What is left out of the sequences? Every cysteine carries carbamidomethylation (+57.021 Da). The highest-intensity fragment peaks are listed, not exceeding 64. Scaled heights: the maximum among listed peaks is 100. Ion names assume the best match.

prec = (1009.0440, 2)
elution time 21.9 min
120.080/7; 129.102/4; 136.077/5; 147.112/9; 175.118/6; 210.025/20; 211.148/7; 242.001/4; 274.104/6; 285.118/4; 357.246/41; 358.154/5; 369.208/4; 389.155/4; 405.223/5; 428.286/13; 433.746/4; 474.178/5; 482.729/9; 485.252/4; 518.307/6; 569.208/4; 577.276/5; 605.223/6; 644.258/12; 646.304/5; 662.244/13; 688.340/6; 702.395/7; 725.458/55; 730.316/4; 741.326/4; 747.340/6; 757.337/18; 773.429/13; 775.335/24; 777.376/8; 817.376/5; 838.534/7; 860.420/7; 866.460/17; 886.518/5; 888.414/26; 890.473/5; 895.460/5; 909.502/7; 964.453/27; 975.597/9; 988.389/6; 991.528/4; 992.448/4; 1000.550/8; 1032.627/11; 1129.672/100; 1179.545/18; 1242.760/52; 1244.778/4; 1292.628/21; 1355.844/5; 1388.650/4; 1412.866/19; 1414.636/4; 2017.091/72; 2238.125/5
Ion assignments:
m/z 147.112: y1
m/z 357.246: y3
m/z 428.286: y4
m/z 725.458: y7
m/z 838.534: y8
m/z 975.597: y9
m/z 1032.627: y10
m/z 1129.672: y11
m/z 1242.760: y12
m/z 1355.844: y13
m/z 1412.866: y14
m/z 474.178: b5
m/z 605.223: b6
m/z 662.244: b7
m/z 775.335: b8
m/z 888.414: b9
m/z 1179.545: b12
m/z 1292.628: b13
m/z 129.102: y1-H2O
m/z 860.420: a9
m/z 274.104: internal ESG
m/z 405.223: internal LPGH
Leading candidate: AESGEMGILPGHIPTVAPLK [99%]
Mods: none; Elemental formula: C90H149N23O27S; Monoisotopic mass: 2016.0714 Da; Explained intensity: 55%; Bond coverage: 12 of 19; From protein: ATP synthase epsilon chain (atpC, Q6HAY1); Protein positions: 27-46; Measured neutral mass: 2016.073 Da; Residues whose order the peaks leave open: A1-E5, P14-V16, P18-L19

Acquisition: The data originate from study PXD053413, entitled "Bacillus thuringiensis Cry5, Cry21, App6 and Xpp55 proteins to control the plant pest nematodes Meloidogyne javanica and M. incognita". The sample was taken from Bacillus thuringiensis. Protein digestion was performed with trypsin. Note that the instrument was TripleTOF 6600.